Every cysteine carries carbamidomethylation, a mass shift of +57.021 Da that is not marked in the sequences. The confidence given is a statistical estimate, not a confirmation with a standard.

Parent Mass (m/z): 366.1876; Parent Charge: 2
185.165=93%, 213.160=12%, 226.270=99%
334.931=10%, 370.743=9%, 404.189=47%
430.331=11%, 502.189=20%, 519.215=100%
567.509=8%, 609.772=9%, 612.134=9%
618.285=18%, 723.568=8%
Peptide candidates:
* IVDDGGR 98%
Modifications: none; Theoretical neutral mass: 730.3610 Da; Explained intensity: 64%; Backbone bonds with an ion: 3 of 6; Protein's organism: Chlamydomonas reinhardtii; Neutral mass: 730.361 Da; Order not shown by the fragments: D4-R7
Labelled peaks:
185.165,a2+
213.160,b2+
404.189,y4+
502.189,y5-NH3+
519.215,y5+
618.285,y6+

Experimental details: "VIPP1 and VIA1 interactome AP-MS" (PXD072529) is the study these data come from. Organisms in this study: Synechocystis sp. PCC 6803 and Chlamydomonas reinhardtii. Experimental condition: extract: co-immunoprecipitation eluate, in-gel trypsin digest. Proteins were proteolysed with trypsin. Note that fragmentation was by HCD.